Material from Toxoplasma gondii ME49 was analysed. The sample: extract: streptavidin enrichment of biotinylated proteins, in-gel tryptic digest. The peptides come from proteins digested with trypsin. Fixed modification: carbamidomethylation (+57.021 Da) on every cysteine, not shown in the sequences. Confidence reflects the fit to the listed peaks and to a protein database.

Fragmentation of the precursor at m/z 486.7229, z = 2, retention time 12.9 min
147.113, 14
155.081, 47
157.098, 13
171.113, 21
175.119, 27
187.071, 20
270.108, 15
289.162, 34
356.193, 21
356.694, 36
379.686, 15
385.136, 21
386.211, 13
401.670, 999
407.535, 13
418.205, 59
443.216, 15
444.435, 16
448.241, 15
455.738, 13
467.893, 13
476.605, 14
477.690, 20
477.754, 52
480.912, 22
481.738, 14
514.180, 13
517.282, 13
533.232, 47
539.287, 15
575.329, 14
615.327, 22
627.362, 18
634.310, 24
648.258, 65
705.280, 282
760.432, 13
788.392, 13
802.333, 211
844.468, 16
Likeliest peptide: GLPGDDENR, high, 99%
Elemental formula: C38H61N13O17
Calculated monoisotopic mass: 971.4308 Da
Intensity explained: 79%
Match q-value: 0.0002
Taxon: Toxoplasma gondii
Stretches of unproven order: G1-L2
Fragment matches:
ion	m/z
internal PG	155.081
b2	171.113
y1	175.119
internal PGD	270.108
y2	289.162
internal PGDD	385.136
y7²⁺	401.670
y3	418.205
internal PGDDE	514.180
y4	533.232
y5	648.258
y6	705.280
y7	802.333